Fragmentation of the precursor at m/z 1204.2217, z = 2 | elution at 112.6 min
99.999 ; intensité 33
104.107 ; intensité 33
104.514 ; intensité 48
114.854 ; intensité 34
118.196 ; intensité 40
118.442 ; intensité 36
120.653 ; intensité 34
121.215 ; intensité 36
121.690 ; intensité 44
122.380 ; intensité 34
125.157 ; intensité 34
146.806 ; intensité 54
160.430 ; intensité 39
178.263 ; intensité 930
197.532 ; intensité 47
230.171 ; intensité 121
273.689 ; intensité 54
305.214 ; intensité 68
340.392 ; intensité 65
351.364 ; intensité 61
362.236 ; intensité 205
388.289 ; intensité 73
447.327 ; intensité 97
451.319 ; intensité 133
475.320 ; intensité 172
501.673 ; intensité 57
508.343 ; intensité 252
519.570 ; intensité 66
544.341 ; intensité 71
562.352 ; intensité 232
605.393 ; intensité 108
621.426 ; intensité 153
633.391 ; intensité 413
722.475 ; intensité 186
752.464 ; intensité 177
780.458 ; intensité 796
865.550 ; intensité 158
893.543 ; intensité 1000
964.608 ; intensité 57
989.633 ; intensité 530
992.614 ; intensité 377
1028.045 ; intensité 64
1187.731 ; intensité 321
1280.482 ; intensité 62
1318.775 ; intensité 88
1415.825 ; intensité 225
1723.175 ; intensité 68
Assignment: [TMTpro]-GISAFLVPMPTPGLTLGK[TMTpro]
Estimated confidence: confident
Modified residues: a TMTpro tag on the N-terminus and a TMTpro tag on K18
Molecular formula: C100[13C]14H189N21[15N]4O28S
Mass error: +3.4 ppm
Cleavages seen: 14 of 17
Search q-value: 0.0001
Protein match: Short-chain specific acyl-CoA dehydrogenase, mitochondrial (Acads, Q07417)
Protein positions: 209-226
Observed mass: 2406.429 Da
Order taken from the database: P10-T11, P12-L14
Ion assignments: 305.214: cleaved tag; 362.236: b1; 447.327: a2; 451.319: y1; 475.320: b2; 508.343: y2; 544.341: b3-18; 562.352: b3; 605.393: a4; 621.426: y3; 633.391: b4; 722.475: y4; 752.464: a5; 780.458: b5; 865.550: a6; 893.543: b6; 989.633: y7; 992.614: b7; 1187.731: y9; 1318.775: y10; 1415.825: y11

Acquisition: Sample from Mus musculus. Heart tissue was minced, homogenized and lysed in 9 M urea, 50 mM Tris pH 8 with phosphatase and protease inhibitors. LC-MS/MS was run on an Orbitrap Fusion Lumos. Sample conditions: material: heart. Proteins were digested with trypsin. Data were collected with HCD fragmentation on Orbitrap Fusion Lumos.